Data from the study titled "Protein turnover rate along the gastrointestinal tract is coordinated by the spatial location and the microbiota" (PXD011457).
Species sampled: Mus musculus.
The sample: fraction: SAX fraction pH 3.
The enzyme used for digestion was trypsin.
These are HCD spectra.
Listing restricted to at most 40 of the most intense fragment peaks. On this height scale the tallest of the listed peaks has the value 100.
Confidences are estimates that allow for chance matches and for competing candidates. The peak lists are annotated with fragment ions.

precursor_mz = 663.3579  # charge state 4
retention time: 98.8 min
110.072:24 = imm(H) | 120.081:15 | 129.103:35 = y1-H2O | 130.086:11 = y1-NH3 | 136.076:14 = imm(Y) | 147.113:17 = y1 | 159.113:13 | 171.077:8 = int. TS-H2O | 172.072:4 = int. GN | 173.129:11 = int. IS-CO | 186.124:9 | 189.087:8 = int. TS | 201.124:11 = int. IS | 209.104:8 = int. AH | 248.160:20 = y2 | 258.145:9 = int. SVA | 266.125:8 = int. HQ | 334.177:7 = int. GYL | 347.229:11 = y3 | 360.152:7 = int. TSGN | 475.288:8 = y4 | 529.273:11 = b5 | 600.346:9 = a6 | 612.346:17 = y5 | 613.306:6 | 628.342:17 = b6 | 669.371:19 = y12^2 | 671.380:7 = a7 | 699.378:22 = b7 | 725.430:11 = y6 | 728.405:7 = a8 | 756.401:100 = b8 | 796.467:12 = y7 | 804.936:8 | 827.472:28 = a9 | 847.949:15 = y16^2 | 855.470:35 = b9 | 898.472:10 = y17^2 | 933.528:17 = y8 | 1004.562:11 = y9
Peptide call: DGRISVAGVTSGNVGYLAHAIHQVTK, 0.99
Modifications: none; Calculated mass: 2649.3987 Da; Precursor mass error: +1.4 ppm; Explained intensity: 92%; Bond coverage: 16 of 25; Protein: Aspartate aminotransferase, mitochondrial (Got2, P05202); Protein positions: 405-430; Order not shown by the fragments: D1-S5, S11-V14, G15-L17